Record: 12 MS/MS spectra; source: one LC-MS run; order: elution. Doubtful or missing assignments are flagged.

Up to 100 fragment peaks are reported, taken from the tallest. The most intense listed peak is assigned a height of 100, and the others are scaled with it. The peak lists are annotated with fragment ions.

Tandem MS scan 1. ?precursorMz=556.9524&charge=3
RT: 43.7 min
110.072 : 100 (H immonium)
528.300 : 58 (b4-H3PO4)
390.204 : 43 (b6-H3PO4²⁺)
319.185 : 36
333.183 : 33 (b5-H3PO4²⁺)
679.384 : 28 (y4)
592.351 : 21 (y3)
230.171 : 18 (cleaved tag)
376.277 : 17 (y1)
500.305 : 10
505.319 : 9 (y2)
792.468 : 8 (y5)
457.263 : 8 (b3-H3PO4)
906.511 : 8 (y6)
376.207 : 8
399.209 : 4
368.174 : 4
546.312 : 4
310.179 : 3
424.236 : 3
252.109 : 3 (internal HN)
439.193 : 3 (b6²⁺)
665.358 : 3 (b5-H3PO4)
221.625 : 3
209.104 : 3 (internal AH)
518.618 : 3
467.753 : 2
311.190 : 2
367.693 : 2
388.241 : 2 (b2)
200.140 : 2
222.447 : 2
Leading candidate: [+229.1629]-SAS[+79.9663]AHNLSSEK[+229.1629]
Posterior probability: 90%
Next best: [+229.1629]-S[+79.9663]ASAHNLSSEK[+229.1629] - 5%
The doubt is over which residue is modified.
PTMs: a TMT 6/10/11-plex tag on the N-terminus, phosphorylation on S3 and a TMT 6/10/11-plex tag on K11
Chemical formula: C61[13C]8H116N17[15N]2O26P
Monoisotopic mass: 1667.8286 Da
Precursor mass error: +4.1 ppm
Share of listed intensity explained: 81%
Cleavages seen: 7 of 10
Measured neutral mass: 1667.835 Da

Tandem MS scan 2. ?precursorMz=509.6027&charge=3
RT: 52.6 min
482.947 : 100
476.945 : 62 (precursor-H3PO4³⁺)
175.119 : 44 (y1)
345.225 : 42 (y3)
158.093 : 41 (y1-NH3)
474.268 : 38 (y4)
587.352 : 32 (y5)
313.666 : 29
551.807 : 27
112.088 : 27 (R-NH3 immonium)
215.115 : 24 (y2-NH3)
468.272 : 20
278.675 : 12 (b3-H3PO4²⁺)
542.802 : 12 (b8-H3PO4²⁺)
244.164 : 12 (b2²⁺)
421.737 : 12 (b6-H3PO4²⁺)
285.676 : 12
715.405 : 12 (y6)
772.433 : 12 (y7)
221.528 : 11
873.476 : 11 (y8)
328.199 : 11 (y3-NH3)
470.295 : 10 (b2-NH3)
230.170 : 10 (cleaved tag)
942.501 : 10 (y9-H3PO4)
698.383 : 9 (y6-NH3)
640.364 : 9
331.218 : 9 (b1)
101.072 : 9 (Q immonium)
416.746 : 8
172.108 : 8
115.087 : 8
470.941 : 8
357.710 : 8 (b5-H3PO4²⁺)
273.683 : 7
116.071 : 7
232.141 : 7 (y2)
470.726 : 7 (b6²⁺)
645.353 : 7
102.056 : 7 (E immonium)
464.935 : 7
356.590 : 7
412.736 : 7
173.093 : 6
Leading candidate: [+229.1629]-TRS[+79.9663]TGQLELGR
Posterior probability: 98%
PTMs: a TMT 6/10/11-plex tag on the N-terminus and phosphorylation on S3
Chemical formula: C57[13C]4H109N19[15N]O23P
Monoisotopic mass: 1525.7817 Da
Precursor mass error: +3.0 ppm
Share of listed intensity explained: 63%
Cleavages seen: 10 of 10
Measured neutral mass: 1525.786 Da

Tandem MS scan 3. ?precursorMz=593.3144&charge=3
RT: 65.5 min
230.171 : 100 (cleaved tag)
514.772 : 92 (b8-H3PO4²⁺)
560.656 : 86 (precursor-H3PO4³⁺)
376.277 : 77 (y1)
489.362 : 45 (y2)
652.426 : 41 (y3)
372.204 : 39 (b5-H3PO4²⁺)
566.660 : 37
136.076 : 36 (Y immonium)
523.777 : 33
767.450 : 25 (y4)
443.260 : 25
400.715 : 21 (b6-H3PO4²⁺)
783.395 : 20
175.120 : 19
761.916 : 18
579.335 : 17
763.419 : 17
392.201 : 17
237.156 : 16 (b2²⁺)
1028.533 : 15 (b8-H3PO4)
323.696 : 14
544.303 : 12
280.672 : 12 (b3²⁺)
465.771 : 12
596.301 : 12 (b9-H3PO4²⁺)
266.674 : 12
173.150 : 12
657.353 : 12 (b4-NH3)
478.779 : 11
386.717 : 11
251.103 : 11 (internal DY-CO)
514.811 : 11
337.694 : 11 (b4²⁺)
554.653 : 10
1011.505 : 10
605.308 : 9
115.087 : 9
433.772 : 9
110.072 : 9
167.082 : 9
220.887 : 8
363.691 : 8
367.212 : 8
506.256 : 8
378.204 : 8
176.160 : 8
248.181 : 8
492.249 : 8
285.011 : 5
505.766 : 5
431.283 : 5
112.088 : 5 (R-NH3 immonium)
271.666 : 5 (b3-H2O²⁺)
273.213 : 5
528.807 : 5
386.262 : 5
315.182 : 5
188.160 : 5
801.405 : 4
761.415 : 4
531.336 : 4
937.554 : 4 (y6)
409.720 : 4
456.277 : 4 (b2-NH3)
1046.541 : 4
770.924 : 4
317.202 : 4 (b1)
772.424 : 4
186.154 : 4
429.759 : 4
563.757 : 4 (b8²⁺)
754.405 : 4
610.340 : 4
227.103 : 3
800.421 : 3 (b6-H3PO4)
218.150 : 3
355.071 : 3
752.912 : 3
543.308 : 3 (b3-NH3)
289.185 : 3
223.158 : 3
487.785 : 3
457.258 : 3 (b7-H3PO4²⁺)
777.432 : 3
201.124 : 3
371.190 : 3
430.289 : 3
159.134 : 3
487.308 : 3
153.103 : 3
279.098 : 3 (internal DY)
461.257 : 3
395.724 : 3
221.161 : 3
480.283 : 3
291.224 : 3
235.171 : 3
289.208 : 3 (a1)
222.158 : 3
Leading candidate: [+229.1629]-SRSNS[+79.9663]GLDYIK[+229.1629]
Posterior probability: 99%
PTMs: a TMT 6/10/11-plex tag on the N-terminus, phosphorylation on S5 and a TMT 6/10/11-plex tag on K11
Chemical formula: C68[13C]8H127N18[15N]2O26P
Monoisotopic mass: 1776.9177 Da
Precursor mass error: +2.1 ppm
Share of listed intensity explained: 55%
Cleavages seen: 9 of 10
Measured neutral mass: 1776.921 Da

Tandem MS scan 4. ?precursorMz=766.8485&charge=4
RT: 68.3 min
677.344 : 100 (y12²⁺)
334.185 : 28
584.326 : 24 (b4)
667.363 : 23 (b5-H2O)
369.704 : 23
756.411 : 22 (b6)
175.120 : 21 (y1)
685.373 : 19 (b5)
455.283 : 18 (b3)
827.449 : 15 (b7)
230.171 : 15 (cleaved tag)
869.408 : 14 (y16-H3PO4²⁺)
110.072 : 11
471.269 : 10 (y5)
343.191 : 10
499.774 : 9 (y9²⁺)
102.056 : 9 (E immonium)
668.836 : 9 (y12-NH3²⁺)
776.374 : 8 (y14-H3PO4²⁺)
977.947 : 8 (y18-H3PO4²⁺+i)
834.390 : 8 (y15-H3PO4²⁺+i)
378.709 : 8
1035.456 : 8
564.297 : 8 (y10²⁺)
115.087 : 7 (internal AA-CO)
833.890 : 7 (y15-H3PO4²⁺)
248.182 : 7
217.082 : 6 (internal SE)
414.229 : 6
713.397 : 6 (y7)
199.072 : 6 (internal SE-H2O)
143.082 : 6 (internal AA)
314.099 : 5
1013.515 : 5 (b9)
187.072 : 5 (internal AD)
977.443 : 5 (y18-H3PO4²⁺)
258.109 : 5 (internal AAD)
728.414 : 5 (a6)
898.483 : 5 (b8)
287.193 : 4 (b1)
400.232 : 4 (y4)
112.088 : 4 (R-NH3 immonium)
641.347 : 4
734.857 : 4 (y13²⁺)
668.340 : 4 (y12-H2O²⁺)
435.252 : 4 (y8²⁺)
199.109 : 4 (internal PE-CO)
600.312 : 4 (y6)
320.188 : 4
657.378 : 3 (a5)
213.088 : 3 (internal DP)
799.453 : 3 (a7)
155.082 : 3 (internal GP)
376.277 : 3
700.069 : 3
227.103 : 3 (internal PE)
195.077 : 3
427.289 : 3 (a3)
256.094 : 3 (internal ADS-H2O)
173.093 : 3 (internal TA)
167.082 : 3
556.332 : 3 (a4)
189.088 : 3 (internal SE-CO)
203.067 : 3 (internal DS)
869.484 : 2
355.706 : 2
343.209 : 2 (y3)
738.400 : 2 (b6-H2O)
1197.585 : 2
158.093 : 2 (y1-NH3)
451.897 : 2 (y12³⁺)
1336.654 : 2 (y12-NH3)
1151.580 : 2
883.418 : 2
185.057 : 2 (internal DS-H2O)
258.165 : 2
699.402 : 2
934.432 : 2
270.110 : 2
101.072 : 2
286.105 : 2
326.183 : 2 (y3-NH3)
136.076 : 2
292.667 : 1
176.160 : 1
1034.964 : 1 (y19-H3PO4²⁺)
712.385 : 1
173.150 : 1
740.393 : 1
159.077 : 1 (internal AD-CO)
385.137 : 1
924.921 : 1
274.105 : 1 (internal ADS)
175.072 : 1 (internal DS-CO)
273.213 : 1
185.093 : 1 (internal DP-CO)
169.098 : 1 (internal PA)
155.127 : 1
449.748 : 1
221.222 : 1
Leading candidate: [+229.1629]-GPAETAAADSEADT[+79.9663]DPEEERIEAGPAR
Posterior probability: 99%
PTMs: a TMT 6/10/11-plex tag on the N-terminus and phosphorylation on T14
Chemical formula: C119[13C]4H196N34[15N]O54P
Monoisotopic mass: 3063.3509 Da
Precursor mass error: +4.6 ppm
Share of listed intensity explained: 75%
Cleavages seen: 19 of 26
Measured neutral mass: 3063.365 Da

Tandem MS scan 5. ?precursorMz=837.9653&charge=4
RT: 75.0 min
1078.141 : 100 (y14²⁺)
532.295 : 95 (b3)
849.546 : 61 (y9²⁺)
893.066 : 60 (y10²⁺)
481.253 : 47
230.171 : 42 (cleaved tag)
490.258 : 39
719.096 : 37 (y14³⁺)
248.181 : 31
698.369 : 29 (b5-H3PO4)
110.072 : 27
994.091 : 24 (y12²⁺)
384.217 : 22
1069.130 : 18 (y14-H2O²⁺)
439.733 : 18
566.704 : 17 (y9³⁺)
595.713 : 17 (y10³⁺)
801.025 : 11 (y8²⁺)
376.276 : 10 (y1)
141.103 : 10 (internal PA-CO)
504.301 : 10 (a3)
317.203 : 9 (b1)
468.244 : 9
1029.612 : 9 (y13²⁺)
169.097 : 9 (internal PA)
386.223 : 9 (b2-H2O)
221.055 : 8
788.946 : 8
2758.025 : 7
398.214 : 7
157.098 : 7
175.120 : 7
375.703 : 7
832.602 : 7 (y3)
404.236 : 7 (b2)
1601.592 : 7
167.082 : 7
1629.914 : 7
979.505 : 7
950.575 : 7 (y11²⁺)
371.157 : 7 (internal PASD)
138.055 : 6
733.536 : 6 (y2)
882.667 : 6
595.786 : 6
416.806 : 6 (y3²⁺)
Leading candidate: [+229.1629]-SSQPS[+79.9663]PTTVPASDSPPAK[+229.1629]QDVK[+229.1629]K[+229.1629]
Posterior probability: 98%
PTMs: a TMT 6/10/11-plex tag on the N-terminus, phosphorylation on S5, a TMT 6/10/11-plex tag on K18, a TMT 6/10/11-plex tag on K22 and a TMT 6/10/11-plex tag on K23
Chemical formula: C132[13C]16H247N32[15N]4O48P
Monoisotopic mass: 3347.8149 Da
Precursor mass error: +5.1 ppm
Share of listed intensity explained: 68%
Cleavages seen: 13 of 22
Measured neutral mass: 3347.832 Da

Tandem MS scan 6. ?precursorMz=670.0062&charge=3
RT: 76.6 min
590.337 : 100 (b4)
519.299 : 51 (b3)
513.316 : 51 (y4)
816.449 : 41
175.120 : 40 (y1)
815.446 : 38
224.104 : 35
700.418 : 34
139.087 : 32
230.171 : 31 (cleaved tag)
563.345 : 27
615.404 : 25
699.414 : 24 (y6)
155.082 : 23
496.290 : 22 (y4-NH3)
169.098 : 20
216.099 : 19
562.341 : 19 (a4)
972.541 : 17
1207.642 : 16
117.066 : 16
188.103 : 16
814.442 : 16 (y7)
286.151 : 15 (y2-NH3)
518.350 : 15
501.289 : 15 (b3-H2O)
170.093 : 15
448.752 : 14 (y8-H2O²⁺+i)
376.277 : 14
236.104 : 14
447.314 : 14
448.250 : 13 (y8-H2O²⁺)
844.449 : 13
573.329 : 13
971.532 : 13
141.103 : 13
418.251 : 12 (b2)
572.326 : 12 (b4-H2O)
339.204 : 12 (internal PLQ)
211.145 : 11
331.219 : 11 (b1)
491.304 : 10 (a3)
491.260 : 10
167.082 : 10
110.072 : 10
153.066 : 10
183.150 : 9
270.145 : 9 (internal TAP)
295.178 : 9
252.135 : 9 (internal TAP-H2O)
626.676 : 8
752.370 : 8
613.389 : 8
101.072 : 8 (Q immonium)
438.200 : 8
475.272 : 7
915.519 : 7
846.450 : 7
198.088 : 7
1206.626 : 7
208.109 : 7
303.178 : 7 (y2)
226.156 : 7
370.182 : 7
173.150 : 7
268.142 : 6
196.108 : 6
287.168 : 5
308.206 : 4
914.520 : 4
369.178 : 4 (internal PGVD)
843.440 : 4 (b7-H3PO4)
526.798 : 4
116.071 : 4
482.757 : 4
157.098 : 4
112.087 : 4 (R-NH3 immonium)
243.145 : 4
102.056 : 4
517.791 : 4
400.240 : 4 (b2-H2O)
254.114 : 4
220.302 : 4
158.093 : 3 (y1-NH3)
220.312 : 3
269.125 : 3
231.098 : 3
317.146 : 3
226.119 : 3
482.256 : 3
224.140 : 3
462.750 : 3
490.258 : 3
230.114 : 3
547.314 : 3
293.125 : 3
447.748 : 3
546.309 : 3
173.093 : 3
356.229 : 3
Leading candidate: [+229.1629]-TSTAPSS[+79.9663]PGVDSVPLQR
Posterior probability: 80%
Next best: [+229.1629]-TSTAPS[+79.9663]SPGVDSVPLQR - 20%
The doubt is over which residue is modified.
Measured neutral mass: 2006.997 Da

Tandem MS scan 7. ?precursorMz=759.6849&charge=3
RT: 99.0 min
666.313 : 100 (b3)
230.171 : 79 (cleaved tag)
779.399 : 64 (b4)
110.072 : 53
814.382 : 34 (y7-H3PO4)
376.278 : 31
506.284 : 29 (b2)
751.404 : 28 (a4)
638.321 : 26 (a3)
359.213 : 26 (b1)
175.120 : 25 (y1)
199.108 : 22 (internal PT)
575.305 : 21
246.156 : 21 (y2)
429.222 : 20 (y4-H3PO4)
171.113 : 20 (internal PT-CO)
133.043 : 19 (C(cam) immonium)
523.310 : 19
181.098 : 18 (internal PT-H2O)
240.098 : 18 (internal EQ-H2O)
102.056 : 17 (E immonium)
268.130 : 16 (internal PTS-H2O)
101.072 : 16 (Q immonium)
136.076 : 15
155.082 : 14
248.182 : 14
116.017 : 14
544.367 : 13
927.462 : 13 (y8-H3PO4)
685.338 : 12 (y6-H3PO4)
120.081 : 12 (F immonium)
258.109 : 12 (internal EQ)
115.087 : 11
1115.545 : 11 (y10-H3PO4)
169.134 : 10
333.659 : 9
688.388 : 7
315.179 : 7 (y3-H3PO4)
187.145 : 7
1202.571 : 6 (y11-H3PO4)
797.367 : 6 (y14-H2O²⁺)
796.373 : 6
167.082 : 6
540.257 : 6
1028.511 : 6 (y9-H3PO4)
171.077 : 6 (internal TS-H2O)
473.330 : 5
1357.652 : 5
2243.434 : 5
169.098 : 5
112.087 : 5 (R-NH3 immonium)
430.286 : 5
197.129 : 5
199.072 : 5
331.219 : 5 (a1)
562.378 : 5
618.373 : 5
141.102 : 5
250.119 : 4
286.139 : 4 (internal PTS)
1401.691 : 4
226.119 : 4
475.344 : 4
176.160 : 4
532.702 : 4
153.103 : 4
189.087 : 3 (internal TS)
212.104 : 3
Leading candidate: [+229.1629]-EFC[+57.0215]IPTSSTIEQQNS[+79.9663]AR
Posterior probability: 99%
PTMs: a TMT 6/10/11-plex tag on the N-terminus, carbamidomethylation on C3 and phosphorylation on S15
Chemical formula: C89[13C]4H151N25[15N]O36PS
Monoisotopic mass: 2276.0347 Da
Precursor mass error: -0.8 ppm
Share of listed intensity explained: 68%
Cleavages seen: 6 of 16
Measured neutral mass: 2276.033 Da

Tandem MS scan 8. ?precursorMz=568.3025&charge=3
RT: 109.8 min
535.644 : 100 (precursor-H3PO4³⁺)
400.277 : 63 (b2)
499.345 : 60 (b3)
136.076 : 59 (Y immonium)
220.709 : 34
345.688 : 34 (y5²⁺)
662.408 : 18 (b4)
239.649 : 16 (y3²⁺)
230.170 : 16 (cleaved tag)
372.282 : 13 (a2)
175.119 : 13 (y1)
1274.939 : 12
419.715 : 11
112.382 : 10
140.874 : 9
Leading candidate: [+229.1629]-GIVYAIS[+79.9663]PDRFR
Posterior probability: 99%
PTMs: a TMT 6/10/11-plex tag on the N-terminus and phosphorylation on S7
Chemical formula: C72[13C]4H121N19[15N]O22P
Monoisotopic mass: 1701.8806 Da
Precursor mass error: +2.9 ppm
Share of listed intensity explained: 84%
Cleavages seen: 6 of 11
Measured neutral mass: 1701.886 Da

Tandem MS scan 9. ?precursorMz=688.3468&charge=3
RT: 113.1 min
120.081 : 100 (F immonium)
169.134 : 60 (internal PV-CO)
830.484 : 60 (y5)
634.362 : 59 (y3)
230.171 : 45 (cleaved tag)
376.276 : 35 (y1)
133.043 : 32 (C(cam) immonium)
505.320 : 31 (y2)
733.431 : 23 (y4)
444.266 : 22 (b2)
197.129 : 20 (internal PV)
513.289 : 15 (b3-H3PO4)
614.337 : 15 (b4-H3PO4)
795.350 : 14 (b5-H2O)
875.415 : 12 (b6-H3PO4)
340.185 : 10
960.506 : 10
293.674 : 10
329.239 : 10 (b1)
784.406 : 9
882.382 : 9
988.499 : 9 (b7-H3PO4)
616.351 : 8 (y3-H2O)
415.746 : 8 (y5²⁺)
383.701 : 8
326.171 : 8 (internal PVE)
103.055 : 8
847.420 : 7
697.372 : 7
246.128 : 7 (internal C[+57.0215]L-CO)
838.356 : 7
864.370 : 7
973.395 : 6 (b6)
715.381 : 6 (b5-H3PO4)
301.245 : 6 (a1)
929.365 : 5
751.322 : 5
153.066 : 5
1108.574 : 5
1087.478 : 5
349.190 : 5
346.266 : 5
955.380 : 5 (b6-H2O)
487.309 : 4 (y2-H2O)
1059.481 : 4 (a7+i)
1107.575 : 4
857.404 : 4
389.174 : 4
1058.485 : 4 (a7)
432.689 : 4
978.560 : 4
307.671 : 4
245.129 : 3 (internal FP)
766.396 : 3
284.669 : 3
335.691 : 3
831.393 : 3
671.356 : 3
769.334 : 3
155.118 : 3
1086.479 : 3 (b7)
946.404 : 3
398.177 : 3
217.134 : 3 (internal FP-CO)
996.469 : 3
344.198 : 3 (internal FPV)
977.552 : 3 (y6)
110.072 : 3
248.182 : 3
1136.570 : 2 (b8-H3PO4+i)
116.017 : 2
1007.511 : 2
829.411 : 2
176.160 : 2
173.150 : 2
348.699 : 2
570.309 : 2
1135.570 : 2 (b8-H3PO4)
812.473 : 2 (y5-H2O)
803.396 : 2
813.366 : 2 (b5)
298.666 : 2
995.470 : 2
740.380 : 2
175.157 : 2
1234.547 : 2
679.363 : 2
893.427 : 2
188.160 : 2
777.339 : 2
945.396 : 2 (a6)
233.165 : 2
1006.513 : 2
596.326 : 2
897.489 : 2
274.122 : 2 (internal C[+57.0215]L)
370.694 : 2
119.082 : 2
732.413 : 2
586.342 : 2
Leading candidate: [+229.1629]-VDS[+79.9663]TTC[+57.0215]LFPVEEK[+229.1629]
Posterior probability: 95%
PTMs: a TMT 6/10/11-plex tag on the N-terminus, phosphorylation on S3, carbamidomethylation on C6 and a TMT 6/10/11-plex tag on K13
Chemical formula: C82[13C]8H146N17[15N]2O31PS
Monoisotopic mass: 2062.0100 Da
Precursor mass error: +4.2 ppm
Share of listed intensity explained: 73%
Cleavages seen: 10 of 12
Measured neutral mass: 2062.019 Da

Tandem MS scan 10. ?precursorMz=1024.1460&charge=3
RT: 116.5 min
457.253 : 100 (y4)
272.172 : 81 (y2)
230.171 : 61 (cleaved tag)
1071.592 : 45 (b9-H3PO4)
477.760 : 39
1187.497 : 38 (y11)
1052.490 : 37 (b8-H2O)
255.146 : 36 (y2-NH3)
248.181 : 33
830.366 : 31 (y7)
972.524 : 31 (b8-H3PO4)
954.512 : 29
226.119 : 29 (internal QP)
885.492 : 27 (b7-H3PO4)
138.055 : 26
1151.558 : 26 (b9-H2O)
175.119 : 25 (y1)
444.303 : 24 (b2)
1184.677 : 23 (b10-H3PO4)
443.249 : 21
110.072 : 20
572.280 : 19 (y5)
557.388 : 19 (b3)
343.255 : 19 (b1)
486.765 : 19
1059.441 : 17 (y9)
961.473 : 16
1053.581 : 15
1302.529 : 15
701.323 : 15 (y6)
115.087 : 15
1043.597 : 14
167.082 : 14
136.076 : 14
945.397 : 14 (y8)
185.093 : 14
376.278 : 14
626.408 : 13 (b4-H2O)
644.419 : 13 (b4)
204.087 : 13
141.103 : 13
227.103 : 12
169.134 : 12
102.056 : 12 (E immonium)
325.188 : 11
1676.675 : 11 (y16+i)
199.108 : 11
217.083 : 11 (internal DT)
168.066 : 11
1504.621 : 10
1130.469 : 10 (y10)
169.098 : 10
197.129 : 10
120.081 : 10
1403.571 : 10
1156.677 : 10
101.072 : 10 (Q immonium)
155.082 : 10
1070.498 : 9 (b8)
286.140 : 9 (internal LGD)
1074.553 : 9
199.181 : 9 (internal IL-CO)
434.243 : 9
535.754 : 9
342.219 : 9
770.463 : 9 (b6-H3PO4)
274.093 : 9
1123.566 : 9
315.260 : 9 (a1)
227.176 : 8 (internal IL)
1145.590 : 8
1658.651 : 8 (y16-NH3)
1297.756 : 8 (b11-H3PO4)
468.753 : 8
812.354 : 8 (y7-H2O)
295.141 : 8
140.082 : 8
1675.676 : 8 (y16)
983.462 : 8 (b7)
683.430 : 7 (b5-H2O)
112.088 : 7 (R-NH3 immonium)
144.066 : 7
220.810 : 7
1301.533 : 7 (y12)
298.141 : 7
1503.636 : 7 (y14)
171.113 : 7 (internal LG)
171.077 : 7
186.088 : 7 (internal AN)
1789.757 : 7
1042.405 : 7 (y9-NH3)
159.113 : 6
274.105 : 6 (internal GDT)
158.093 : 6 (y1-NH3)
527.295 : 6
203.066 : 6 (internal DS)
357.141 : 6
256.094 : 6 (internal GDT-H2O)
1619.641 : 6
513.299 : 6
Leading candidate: [+229.1629]-LTLSGS[+79.9663]DSVILGDTTNGANDEEDGQPR
Posterior probability: 75%
Next best: [+229.1629]-LTLS[+79.9663]GSDSVILGDTTNGANDEEDGQPR - 25%
The doubt is over which residue is modified.
Measured neutral mass: 3069.416 Da

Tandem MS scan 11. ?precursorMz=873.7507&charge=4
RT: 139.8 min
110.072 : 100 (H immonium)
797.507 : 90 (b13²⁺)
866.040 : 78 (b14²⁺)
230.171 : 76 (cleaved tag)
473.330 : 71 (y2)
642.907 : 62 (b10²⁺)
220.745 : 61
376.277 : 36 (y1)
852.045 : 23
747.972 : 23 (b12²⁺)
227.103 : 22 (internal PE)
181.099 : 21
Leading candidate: [+229.1629]-VILPPRPGPQPLVHIPEEGVQAGAGLS[+79.9663]PK[+229.1629]
Posterior probability: 60%
Next best: another sequence or form - 40%
Measured neutral mass: 3490.974 Da

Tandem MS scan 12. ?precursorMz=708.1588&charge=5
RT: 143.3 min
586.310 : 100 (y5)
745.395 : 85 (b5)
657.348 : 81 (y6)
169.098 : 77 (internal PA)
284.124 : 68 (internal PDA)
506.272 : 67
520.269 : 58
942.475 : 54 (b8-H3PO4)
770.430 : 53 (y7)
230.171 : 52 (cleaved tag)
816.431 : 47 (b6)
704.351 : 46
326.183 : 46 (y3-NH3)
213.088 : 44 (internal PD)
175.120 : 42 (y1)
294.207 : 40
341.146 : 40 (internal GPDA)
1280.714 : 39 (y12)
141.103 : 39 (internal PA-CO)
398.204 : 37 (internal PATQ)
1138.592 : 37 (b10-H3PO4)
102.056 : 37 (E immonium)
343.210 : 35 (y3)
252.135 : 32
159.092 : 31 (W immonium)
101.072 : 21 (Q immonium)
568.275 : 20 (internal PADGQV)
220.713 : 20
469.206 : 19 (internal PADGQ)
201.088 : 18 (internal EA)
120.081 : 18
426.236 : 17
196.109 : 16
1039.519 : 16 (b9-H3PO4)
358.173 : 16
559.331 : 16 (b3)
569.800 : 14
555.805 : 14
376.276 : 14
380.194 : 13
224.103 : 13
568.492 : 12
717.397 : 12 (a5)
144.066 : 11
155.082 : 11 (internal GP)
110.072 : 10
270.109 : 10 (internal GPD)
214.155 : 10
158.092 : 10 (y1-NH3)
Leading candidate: [+229.1629]-TLDGEAGS[+79.9663]PVGPDALPADGQVPATQLLAGWPAR
Posterior probability: 90%
PTMs: a TMT 6/10/11-plex tag on the N-terminus and phosphorylation on S8
Chemical formula: C150[13C]4H244N40[15N]O52P
Monoisotopic mass: 3535.7551 Da
Precursor mass error: +0.7 ppm
Share of listed intensity explained: 73%
Cleavages seen: 9 of 32
Measured neutral mass: 3535.758 Da

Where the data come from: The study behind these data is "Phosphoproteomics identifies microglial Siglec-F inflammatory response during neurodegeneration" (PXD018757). Sample origin: Mus musculus. Sample conditions: method: TMT labelled, phosphopeptide enrichment, LC-MS/MS. Enzyme: trypsin. Ion dissociation was performed by HCD.